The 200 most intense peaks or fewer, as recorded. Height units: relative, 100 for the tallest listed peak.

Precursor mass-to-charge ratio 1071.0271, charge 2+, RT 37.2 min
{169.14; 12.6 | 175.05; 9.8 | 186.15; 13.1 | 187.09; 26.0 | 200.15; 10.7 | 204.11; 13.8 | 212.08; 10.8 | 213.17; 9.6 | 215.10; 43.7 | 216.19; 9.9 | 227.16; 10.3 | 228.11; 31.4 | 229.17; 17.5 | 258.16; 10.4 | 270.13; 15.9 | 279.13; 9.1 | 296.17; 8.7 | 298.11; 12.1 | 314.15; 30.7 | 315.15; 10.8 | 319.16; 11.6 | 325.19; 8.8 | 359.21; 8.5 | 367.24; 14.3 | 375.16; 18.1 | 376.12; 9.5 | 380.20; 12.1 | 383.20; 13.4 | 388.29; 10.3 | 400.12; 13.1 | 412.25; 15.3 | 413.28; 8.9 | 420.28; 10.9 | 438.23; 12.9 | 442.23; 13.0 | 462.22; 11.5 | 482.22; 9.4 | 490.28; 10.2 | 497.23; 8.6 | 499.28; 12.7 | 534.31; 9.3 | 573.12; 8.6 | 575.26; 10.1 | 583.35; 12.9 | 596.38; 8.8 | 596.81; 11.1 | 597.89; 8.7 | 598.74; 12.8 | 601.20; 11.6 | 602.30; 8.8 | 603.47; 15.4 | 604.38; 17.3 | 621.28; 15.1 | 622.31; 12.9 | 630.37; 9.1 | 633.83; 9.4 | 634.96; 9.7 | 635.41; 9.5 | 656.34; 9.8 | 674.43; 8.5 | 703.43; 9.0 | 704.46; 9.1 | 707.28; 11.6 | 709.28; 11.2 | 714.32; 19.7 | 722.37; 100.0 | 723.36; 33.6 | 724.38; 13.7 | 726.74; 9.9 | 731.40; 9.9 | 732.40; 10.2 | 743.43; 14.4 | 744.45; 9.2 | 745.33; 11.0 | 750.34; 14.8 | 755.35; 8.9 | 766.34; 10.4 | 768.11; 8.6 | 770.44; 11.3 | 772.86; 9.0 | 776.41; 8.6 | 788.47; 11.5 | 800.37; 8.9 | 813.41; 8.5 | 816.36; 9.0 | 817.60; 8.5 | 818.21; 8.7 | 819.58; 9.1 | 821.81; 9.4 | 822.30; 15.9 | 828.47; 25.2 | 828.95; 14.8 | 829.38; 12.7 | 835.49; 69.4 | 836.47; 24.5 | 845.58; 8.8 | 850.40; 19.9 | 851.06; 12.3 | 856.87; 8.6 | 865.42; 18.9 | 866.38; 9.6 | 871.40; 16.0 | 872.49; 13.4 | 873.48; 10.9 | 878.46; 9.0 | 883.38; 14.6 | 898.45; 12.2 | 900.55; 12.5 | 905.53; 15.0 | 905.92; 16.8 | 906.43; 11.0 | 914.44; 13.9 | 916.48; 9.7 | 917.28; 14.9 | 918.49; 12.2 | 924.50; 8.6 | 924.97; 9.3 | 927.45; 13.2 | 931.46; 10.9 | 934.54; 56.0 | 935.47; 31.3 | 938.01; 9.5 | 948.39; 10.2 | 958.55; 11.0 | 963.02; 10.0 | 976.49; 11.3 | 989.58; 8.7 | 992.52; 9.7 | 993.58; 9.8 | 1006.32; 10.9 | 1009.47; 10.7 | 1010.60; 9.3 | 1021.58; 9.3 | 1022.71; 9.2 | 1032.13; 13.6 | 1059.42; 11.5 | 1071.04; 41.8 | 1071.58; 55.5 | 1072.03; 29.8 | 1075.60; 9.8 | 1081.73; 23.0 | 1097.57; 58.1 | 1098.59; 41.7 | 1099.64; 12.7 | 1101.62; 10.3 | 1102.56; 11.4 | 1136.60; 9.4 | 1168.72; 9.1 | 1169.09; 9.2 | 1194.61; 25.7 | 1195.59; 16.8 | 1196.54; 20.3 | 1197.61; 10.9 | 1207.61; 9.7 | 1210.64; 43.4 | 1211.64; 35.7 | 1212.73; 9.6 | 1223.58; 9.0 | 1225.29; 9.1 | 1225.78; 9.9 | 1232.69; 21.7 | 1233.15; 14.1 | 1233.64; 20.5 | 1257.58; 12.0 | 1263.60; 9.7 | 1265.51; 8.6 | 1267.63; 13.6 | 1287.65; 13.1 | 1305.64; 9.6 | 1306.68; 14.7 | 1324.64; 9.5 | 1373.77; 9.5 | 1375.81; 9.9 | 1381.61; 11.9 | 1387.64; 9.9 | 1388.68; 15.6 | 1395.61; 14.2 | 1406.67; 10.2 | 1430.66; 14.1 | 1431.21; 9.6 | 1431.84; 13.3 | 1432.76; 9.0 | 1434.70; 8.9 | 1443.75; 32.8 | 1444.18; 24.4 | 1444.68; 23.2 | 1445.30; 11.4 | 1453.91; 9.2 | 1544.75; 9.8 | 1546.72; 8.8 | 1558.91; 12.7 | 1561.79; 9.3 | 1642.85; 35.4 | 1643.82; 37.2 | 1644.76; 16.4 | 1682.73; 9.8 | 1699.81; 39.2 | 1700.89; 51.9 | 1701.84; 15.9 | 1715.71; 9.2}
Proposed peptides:
  DVVQGPDGYLYVITSNTDGK	0.99
Monoisotopic mass: 2140.0324 Da
Precursor mass error: +3.4 ppm
Share of listed intensity explained: 30%
Source protein: Glucose sorbosone dehydrogenase (Nmar_1561, A9A5X9)
Location: 329-348
Measured neutral mass: 2140.040 Da
Peak labels:
204.11: y2
319.16: y3
420.28: y4
534.31: y5
621.28: y6
722.37: y7
835.49: y8
934.54: y9
1097.57: y10
1210.64: y11
1373.77: y12
1430.66: y13
1642.85: y15
1699.81: y16
215.10: b2
314.15: b3
442.23: b4
499.28: b5
596.38: b6
931.46: b9
1207.61: b11
1306.68: b12
186.15: y2-H2O
916.48: y9-H2O
296.17: b3-H2O
482.22: b5-NH3
750.34: b8-H2O
914.44: b9-NH3
187.09: a2 or y2-NH3
723.36: y7 M+1
836.47: y8 M+1
935.47: y9 M+1
1098.59: y10 M+1
1211.64: y11 M+1
1643.82: y15 M+1

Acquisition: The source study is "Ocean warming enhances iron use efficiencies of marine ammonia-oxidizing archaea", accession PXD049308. Species of origin: Nitrosopumilus maritimus SCM1. Conditions of this sample: strain: SCM1; material: whole cells; medium: trace metal clean medium with 1 mM ammonia. The digest was prepared with trypsin. The mass spectrometer was Orbitrap Fusion. Fragments were measured at unit resolution, so match them within 0.5 m/z.